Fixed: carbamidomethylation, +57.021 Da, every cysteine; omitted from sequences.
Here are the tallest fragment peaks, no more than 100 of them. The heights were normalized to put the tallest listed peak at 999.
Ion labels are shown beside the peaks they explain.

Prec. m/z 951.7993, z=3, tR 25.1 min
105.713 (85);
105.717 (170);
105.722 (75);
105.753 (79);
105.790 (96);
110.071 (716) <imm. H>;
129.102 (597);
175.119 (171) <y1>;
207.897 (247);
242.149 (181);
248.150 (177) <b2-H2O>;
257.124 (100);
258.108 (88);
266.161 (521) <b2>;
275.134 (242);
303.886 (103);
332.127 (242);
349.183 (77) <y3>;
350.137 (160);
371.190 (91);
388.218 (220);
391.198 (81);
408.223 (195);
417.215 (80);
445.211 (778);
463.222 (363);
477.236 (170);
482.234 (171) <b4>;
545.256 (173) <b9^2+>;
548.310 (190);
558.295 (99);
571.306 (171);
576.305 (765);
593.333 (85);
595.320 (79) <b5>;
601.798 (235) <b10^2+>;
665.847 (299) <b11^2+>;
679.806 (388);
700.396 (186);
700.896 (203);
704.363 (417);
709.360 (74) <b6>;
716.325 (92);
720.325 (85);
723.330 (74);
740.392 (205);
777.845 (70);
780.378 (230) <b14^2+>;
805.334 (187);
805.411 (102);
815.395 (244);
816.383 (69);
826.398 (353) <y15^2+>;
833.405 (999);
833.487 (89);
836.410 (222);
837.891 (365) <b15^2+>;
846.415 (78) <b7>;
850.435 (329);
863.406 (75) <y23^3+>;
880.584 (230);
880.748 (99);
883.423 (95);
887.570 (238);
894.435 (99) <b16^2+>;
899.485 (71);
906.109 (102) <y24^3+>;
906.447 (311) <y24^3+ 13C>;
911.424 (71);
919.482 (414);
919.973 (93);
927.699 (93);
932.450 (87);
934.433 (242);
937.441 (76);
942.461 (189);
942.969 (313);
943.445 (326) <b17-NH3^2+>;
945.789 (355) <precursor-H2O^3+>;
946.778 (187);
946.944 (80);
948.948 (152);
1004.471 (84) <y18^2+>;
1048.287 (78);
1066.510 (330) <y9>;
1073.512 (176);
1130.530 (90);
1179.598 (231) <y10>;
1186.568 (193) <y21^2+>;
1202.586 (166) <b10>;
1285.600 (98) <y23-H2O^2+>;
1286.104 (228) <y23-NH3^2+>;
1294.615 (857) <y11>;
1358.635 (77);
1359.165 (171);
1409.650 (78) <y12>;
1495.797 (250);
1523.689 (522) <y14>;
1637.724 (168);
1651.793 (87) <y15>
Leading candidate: HKTDLNHENLKGGDDLDP(+15.99)NYVLSSR
Est. probability: 30%
Other contenders: n/a
Observed mass: 2852.376 Da

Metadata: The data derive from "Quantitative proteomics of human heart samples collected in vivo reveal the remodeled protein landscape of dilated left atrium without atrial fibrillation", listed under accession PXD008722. Biological source: Homo sapiens. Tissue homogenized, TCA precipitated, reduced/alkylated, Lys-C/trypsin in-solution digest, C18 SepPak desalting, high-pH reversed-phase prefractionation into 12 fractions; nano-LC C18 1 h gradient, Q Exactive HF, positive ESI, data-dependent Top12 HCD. Experimental condition: material: right atrium biopsy; clinical group: mitral valve regurgitation; fraction: 7. The peptides come from proteins digested with trypsin. Peptide fragmentation: HCD.